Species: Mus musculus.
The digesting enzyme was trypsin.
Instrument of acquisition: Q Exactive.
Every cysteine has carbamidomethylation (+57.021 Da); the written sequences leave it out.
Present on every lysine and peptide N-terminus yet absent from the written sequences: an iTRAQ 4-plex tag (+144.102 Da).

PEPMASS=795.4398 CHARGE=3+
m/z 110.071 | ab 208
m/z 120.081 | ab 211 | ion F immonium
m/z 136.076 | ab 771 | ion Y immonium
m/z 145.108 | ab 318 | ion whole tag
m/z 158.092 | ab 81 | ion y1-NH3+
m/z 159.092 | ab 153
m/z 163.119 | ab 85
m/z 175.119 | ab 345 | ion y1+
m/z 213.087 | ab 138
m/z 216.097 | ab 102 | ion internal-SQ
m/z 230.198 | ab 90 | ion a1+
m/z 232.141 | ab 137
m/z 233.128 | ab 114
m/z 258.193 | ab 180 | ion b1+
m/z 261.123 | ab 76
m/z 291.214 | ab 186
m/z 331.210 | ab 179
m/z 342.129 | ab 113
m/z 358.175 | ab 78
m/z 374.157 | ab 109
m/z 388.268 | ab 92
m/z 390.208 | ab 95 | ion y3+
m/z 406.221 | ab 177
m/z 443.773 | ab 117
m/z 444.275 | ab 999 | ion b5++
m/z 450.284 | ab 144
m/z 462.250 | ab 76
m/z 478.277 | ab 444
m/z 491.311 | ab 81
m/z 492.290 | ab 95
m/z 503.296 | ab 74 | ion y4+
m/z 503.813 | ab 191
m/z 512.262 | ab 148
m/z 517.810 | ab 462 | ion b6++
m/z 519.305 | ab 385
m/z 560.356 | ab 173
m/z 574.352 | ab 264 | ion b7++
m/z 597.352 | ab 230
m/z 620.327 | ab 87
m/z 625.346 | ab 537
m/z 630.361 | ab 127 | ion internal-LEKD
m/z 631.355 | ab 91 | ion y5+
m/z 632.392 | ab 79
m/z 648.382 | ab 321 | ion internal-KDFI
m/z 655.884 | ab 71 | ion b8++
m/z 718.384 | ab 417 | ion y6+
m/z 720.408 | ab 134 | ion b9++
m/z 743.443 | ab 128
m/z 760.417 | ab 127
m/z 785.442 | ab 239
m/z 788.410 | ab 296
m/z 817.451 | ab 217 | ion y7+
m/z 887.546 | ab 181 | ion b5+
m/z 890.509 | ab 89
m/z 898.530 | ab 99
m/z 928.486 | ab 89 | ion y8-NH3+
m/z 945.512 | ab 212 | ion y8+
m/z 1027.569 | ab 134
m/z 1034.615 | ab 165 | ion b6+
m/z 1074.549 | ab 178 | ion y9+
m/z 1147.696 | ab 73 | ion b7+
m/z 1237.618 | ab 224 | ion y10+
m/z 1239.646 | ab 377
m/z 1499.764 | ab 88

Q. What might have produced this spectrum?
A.
1. LLEKDFIYEQVSQLTNR (prob. 99%)

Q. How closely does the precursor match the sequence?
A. -0.6 ppm, based on a calculated m/z of 795.4403.

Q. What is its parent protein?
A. Coiled-coil domain-containing protein 146 (Ccdc146, E9Q9F7), residues 793 to 809.

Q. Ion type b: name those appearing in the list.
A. b1, b5, b6, b7, b8 and b9.

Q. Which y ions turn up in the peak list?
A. y1, y3, y4, y5, y6, y7, y8, y9 and y10.